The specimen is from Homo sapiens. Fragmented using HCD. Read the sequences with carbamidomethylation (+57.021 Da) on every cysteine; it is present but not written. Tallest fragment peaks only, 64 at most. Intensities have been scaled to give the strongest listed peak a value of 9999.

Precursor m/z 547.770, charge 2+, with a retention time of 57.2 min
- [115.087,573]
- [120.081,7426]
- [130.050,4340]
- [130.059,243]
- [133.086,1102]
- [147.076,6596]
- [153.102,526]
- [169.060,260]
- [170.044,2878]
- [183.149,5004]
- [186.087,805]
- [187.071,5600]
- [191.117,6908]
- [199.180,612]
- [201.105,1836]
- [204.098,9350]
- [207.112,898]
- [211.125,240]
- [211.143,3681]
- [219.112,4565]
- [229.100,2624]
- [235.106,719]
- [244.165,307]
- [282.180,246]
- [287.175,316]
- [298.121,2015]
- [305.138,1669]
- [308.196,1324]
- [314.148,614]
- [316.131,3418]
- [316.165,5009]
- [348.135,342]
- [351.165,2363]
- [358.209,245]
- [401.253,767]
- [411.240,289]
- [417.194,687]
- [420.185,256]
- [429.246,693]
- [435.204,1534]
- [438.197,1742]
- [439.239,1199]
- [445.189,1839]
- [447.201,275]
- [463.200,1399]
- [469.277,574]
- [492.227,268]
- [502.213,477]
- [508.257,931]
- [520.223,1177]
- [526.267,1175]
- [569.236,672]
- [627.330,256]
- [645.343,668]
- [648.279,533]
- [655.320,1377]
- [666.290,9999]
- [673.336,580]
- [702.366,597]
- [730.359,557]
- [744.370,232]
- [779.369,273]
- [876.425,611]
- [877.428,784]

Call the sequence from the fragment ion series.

The precursor ion at m/z 547.770 carries charge 2+, so its neutral mass is 1093.525 Da.

y-ion ladder, read starting at the C-terminus, from H2O plus a proton (19.018):
y1 147.076: +128.058 = Q
y2 204.098: +57.022 = G
y3 351.165: +147.067 = F
y4 438.197: +87.032 = S
y5 569.236: +131.039 = M
y6 666.290: +97.054 = P
y7 779.369: +113.079 = L/I
y8 876.425: +97.056 = P
From the final y ion to the whole peptide (MH+): 218.11 = a gap that could be A + F

Stepping through the b ions from the N-terminus, beginning from a proton (1.007):
b2 219.112: +218.105 = a gap that could be A + F
b3 316.165: +97.053 = P
b4 429.246: +113.081 = L/I
b ion 744.370: +315.124 = a gap that could be E + W
Gap from the last b ion to MH+ - H2O: 332.15 = an unresolved gap

Putting the steps together: (218.105 Da)PLPMSFGQ. This is not a full sequence. L stands for leucine or isoleucine, which have the same mass.

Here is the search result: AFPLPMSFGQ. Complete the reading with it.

218.105: AF, 218.106 by calculation
The peptide's calculated mass is 1093.527 Da.

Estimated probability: 99%
Labelled peaks:
* 147.08 = y1
* 204.10 = y2
* 351.17 = y3
* 438.20 = y4
* 569.24 = y5
* 666.29 = y6
* 779.37 = y7
* 876.43 = y8
* 219.11 = b2
* 316.17 = b3
* 429.25 = b4
* 744.37 = b7
* 130.05 = y1-17
* 186.09 = y2-18
* 187.07 = y2-17
* 420.19 = y4-18
* 648.28 = y6-18
* 411.24 = b4-18
* 191.12 = a2
* 401.25 = a4
* 183.15 = internal PL-28
* 201.11 = internal PM-28
* 207.11 = internal SF-28
* 211.14 = internal PL
* 229.10 = internal PM
* 235.11 = internal SF
* 298.12 = internal PMS-18
* 308.20 = internal PLP
* 316.13 = internal PMS
* 358.21 = internal FPL
* 439.24 = internal PLPM
* 463.20 = internal PMSF
* 520.22 = internal PMSFG
* 526.27 = internal PLPMS
* 673.34 = internal PLPMSF
* 120.08 = immonium F